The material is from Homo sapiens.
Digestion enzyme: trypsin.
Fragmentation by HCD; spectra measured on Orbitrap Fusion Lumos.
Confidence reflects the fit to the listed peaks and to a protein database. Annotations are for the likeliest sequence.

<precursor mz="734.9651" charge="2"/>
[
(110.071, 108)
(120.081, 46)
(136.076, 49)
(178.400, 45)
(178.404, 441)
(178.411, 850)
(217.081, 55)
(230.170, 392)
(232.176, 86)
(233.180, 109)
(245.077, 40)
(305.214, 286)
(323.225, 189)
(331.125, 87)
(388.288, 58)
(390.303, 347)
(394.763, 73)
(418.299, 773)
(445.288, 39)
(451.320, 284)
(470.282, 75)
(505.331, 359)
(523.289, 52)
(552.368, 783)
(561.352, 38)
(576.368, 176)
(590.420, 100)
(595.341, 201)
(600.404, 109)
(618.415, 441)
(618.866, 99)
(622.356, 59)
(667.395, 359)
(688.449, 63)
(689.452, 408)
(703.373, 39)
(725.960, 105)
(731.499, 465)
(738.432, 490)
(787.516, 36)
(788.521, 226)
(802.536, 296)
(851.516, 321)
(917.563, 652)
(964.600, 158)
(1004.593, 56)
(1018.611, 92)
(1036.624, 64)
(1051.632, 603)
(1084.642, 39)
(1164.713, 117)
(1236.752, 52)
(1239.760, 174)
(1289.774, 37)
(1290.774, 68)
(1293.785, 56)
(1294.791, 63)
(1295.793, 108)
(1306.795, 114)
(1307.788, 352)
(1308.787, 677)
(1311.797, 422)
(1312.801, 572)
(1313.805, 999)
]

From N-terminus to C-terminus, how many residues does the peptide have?
8 amino acid residues.

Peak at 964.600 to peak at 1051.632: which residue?
Spacing 87.032 -> serine (S), residue mass 87.032.

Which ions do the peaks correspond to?
451.320 → y1 +K(tmtpro)
552.368 → y2 +T
667.395 → y3 +D
738.432 → y4 +A
851.516 → y5 +L
964.600 → y6 +L
1051.632 → y7 +S
418.299 → b1 +(tmtpro)-I
505.331 → b2 +S
618.415 → b3 +L
731.499 → b4 +L
802.536 → b5 +A
917.563 → b6 +D
1018.611 → b7 +T
600.404 → b3-H2O
390.303 → a1
590.420 → a3
725.960 → precursor-H2O²⁺
217.081 → internal-DT
305.214 → whole tag

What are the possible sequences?
(tmtpro)-ISLLADTK(tmtpro) [99%]